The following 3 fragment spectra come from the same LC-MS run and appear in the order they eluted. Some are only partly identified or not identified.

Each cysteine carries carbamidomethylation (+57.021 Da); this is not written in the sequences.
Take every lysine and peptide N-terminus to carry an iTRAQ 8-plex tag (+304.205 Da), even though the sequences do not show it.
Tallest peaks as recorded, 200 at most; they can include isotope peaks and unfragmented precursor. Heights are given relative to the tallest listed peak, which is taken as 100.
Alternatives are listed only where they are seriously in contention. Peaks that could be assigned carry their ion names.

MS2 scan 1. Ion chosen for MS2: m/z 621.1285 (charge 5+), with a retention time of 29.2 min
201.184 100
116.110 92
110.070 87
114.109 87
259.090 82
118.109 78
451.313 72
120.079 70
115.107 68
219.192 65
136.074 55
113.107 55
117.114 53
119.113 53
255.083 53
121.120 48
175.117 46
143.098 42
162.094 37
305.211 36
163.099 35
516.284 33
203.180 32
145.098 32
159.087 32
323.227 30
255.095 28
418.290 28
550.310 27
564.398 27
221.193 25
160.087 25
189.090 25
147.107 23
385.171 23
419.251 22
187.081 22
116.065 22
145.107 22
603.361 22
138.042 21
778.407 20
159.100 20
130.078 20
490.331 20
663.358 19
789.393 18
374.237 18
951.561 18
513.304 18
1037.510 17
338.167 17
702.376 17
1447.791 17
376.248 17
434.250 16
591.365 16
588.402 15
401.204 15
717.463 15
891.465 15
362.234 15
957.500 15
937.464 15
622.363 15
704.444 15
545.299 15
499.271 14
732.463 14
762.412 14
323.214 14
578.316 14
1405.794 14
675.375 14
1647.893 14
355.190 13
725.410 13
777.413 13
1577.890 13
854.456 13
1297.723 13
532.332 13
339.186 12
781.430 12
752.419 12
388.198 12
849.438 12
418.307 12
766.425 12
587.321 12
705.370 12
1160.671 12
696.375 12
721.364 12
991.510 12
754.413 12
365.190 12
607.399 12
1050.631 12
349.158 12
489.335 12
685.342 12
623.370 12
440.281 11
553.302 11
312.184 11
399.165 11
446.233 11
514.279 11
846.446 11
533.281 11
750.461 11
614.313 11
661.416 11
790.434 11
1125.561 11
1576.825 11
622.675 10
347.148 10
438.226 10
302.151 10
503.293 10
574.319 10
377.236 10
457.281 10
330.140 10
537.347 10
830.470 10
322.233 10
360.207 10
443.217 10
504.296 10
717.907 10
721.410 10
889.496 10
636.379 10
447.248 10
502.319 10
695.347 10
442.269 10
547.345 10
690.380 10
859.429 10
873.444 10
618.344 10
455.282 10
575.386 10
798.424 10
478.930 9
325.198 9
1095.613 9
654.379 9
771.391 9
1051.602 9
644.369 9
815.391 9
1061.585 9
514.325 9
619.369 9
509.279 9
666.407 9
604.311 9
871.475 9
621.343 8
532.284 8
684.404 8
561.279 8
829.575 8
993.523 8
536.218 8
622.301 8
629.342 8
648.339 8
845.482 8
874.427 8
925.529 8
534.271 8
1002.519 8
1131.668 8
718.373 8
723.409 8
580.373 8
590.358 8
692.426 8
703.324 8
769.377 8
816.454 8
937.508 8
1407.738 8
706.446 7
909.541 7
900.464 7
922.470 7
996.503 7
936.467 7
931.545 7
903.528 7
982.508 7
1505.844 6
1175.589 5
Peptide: unidentified

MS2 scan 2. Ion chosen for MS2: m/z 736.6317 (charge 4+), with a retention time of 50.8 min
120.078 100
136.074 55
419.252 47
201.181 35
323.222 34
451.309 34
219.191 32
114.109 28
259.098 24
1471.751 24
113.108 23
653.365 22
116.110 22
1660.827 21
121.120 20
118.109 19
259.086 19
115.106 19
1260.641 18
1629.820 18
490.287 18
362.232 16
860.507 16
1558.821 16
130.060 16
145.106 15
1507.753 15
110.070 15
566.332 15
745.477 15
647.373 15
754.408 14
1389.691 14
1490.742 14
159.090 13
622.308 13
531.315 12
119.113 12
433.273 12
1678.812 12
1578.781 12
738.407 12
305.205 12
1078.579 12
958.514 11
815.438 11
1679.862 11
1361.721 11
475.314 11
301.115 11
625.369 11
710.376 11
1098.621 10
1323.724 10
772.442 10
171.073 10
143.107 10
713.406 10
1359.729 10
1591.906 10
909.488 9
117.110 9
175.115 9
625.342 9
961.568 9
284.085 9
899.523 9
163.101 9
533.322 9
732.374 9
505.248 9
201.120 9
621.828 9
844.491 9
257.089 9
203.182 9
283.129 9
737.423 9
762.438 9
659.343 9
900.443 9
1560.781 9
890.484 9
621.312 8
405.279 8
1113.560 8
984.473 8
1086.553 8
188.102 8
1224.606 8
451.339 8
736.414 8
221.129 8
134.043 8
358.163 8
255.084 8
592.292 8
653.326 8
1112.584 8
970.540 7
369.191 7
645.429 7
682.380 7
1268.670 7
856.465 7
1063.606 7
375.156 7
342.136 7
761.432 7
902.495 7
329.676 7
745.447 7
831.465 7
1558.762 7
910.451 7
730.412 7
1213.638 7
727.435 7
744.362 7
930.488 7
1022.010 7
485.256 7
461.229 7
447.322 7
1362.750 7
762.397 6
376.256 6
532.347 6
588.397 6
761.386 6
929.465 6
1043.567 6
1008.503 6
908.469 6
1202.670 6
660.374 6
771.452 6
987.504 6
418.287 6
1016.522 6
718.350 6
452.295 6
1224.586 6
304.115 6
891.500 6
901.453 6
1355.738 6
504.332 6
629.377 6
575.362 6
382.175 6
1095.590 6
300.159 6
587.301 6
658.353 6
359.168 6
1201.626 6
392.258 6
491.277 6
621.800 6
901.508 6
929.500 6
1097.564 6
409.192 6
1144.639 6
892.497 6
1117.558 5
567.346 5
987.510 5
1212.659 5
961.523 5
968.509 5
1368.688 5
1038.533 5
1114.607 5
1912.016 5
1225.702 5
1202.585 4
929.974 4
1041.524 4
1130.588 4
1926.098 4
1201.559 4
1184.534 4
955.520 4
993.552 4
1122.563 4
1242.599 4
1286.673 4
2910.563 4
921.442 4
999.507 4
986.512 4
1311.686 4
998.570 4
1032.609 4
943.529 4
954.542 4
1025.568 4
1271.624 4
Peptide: unidentified

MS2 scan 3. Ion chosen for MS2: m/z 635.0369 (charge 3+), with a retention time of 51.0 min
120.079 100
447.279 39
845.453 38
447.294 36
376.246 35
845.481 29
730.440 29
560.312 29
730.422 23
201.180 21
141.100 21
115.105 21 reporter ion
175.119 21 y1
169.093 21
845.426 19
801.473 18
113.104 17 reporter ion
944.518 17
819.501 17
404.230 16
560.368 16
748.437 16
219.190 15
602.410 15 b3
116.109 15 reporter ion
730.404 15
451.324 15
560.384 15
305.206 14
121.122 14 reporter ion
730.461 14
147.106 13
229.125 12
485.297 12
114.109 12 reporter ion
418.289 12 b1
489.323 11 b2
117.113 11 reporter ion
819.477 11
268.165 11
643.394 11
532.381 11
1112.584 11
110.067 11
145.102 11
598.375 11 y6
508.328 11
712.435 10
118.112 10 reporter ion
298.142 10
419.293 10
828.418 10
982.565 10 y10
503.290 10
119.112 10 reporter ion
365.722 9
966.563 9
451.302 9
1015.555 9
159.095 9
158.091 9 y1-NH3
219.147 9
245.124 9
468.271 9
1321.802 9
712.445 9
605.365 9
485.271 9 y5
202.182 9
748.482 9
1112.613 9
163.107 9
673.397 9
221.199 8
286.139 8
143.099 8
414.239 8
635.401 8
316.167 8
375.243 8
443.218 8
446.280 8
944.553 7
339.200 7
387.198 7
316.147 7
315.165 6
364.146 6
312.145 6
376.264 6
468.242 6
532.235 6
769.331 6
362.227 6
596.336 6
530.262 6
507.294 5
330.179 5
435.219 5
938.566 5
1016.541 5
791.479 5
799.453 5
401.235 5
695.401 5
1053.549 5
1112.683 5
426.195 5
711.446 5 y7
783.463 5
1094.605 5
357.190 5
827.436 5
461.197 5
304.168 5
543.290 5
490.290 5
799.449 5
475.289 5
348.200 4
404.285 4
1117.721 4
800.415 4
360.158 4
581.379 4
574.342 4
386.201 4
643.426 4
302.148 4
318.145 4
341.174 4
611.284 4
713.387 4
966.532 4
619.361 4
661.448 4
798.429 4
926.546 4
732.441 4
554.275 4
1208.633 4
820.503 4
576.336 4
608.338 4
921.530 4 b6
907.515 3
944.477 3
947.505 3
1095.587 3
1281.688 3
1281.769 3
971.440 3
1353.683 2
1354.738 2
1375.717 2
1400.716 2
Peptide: IAIFGDN[Deamidated]GVIIPGGVR [uncertain, 45%]; else something else [uncertain, 55%]

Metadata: The sample comes from Arachis hypogaea. The sample: run type: fraction series; material: shell; extract: high-pH reversed-phase peptide fraction; itraq channels: mixed treatment conditions. Digestion of the proteins employed trypsin. Instrument = TripleTOF 5600.